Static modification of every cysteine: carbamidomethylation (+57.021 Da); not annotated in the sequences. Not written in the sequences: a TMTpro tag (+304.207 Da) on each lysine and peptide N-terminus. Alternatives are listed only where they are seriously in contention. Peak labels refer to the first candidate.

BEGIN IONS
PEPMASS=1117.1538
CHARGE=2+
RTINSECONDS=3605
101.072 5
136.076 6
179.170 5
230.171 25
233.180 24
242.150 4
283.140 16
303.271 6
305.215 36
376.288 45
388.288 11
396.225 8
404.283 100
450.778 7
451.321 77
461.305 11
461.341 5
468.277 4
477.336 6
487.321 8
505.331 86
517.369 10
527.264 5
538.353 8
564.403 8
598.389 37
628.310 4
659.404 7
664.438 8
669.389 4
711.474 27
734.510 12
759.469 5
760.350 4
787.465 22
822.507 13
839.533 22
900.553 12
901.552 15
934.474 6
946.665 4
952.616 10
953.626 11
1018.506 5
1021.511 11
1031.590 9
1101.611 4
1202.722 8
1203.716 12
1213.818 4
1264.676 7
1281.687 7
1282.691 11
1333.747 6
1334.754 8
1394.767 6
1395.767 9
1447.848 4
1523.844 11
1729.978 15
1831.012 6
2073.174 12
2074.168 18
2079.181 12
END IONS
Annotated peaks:
y1	451.321
y2	598.389
y3	711.474
y4	839.533
y5	952.616
y7	1202.722
y8	1333.747
b1	404.283
b2	505.331
b4	659.404
b5	787.465
b6	900.553
b7	1031.590
b9	1281.687
b10	1394.767
y4-NH3	822.507
b2-H2O	487.321
a1	376.288
a2	477.336
a5	759.469
internal QL	242.150
internal PGQ	283.140
internal PGQL	396.225
internal PGQLM	527.264
immonium Q	101.072
immonium Y	136.076
tag ion	305.215
y5 M+1	953.626
y7 M+1	1203.716
y8 M+1	1334.754
b10 M+1	1395.767
Leading candidate: VTPGQLMSYIQLFK [very strong]
Formula: C92[13C]14H171N19[15N]4O26S
Theoretical neutral mass: 2232.2837 Da
Mass error: +4.2 ppm
Bond coverage: 11 of 13
Source protein: Sec1 family domain-containing protein 2 (SCFD2, Q8WU76)
Order not shown by the fragments: P3-G4, S8-Y9

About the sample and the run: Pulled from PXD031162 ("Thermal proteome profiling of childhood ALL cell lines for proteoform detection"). The sample under study is from Homo sapiens. Sample details: material: cells; health: childhood B cell precursor acute lymphoblastic leukemia; extract: soluble protein after heat treatment; fraction: 56. Enzymatic digestion was performed using trypsin. Measured on Q Exactive HF (HCD).